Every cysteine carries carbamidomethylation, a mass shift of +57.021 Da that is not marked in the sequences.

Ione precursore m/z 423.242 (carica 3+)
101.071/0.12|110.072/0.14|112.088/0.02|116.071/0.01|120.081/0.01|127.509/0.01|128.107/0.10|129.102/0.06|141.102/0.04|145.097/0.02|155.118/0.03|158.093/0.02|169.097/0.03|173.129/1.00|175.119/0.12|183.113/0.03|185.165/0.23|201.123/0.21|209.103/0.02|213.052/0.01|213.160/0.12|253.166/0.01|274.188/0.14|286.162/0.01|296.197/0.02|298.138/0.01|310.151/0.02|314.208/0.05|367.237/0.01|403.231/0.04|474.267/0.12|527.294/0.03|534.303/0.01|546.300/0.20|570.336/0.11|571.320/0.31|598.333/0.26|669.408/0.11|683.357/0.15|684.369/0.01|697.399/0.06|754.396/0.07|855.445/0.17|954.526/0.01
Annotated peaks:
- 175.119: y_1 +R
- 546.300: y_5
- 683.357: y_6 +H
- 754.396: y_7 +A
- 855.445: y_8 +T
- 534.303: y_10^2 +LV
- 201.123: b_2 +TV
- 314.208: b_3 +L
- 158.093: y_1-NH3
- 183.113: b_2-H2O
- 296.197: b_3-H2O
- 173.129: a_2
- 185.165: int VL-CO
- 209.103: int AH
- 213.160: int VL
- 310.151: int TAH
- 110.072: immonium H
- 112.088: immonium R-NH3
Proposed sequence: TVLVTAHGNSLR (prob. 0.99)
Mods: none
Chemical formula: C54H94N18O17
Theoretical neutral mass: 1266.7044 Da
Share of listed intensity explained: 60%
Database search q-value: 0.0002
Neutral mass: 1266.704 Da
Probable second peptide in the scan: LRAEGAVPAEVR [z=3] - y_2 274.188, y_3 403.231, y_4 474.267, b_5 527.294, y_5 571.320, b_6 598.333, b_7 697.399

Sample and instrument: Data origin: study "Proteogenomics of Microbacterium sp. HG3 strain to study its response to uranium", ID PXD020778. Biological source: Microbacterium sp. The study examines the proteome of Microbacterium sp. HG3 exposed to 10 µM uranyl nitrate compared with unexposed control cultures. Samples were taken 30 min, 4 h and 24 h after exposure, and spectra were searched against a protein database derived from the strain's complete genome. Experimental condition: strain: HG3. Peptides were generated by digestion with trypsin. Acquisition instrument: Q Exactive HF.